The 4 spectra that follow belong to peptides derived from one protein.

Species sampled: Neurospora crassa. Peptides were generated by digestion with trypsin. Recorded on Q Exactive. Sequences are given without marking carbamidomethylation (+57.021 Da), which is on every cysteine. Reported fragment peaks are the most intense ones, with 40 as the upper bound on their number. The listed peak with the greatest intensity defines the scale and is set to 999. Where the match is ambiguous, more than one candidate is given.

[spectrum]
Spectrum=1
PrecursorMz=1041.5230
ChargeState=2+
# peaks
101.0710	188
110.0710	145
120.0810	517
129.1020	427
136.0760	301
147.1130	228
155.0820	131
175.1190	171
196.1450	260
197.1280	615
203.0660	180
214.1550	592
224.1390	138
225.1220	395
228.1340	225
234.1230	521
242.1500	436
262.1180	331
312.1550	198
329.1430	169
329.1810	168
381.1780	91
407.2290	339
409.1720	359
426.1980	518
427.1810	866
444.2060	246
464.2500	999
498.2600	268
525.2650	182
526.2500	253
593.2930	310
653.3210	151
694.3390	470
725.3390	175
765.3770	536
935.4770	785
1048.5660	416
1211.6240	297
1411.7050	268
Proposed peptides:
1. QLSDVQAEYLGLATEGPYK	99%
Peaks accounted for: 101.0710 a1 | 129.1020 y1-H2O | 136.0760 imm Y | 147.1130 y1 | 155.0820 internal-GP | 203.0660 internal-SD | 214.1550 a2 | 224.1390 b2-H2O | 225.1220 b2-NH3 | 228.1340 internal-VQ | 242.1500 b2 | 312.1550 b3-NH3 | 329.1430 internal-QAE | 329.1810 b3 | 407.2290 y3 | 426.1980 b4-H2O | 427.1810 b4-NH3 | 444.2060 b4 | 464.2500 y4 | 525.2650 b5-H2O | 526.2500 b5-NH3 | 593.2930 y5 | 653.3210 b6-H2O | 694.3390 y6 | 725.3390 b7-NH3 | 765.3770 y7 | 935.4770 y9 | 1048.5660 y10 | 1211.6240 y11 | 1411.7050 y13

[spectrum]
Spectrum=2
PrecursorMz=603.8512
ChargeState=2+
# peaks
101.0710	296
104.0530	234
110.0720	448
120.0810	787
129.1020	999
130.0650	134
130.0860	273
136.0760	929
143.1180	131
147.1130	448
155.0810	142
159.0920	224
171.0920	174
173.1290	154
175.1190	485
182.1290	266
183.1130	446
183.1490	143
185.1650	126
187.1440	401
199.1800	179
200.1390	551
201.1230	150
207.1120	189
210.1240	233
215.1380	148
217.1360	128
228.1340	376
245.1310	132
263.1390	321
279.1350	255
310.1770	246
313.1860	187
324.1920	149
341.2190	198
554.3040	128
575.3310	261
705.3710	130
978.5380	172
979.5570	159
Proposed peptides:
1. QVLAQIMLYK	99%
Peaks accounted for: 101.0710 a1 | 104.0530 imm M | 129.1020 y1-H2O | 130.0860 y1-NH3 | 136.0760 imm Y | 147.1130 y1 | 200.1390 a2 | 210.1240 b2-H2O | 228.1340 b2 | 310.1770 y2 | 313.1860 internal-LAQ | 324.1920 b3-NH3 | 341.2190 b3 | 554.3040 y4 | 979.5570 y8

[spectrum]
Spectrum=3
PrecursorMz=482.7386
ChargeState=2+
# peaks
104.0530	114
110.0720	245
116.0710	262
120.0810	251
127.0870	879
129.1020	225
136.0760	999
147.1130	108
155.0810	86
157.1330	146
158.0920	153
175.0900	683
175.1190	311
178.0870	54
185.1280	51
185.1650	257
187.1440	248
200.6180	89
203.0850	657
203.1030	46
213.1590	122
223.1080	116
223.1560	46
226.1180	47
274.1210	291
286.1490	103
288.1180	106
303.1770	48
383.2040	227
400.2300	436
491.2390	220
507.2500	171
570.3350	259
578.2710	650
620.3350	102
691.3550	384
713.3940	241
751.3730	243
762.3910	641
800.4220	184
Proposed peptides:
1. AMALSGMGAR	99%
Peaks accounted for: 104.0530 imm M | 157.1330 internal-AL-CO | 158.0920 y1-NH3 | 175.0900 a2 | 175.1190 y1 | 185.1280 internal-AL | 203.0850 b2 | 274.1210 b3 | 286.1490 y3-NH3 | 303.1770 y3 | 491.2390 y5 | 578.2710 y6 | 691.3550 y7 | 762.3910 y8

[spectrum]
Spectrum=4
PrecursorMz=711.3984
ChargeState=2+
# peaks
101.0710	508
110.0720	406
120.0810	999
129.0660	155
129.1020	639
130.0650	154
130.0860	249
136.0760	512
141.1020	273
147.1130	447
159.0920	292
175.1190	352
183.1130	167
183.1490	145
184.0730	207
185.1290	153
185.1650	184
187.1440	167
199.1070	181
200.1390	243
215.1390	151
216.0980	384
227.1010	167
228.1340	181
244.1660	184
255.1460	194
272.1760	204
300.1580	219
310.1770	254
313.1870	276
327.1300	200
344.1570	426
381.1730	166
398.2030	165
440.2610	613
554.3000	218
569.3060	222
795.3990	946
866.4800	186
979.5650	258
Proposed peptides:
1. TNQVLAQIMLYK	99%
Peaks accounted for: 101.0710 imm Q | 129.1020 y1-H2O | 130.0860 y1-NH3 | 136.0760 imm Y | 147.1130 y1 | 216.0980 b2 | 310.1770 y2 | 313.1870 internal-LAQ | 327.1300 b3-NH3 | 344.1570 b3 | 554.3000 y4 | 866.4800 y7 | 979.5650 y8

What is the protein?
Adenosylhomocysteinase (cys-18, V5INR2).

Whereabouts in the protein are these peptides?
AMALSGMGAR (232-241), TNQVLAQIMLYK (366-377), QVLAQIMLYK (368-377), QLSDVQAEYLGLATEGPYK (425-443).

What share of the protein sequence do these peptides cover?
41 of 449 amino acid residues (9%).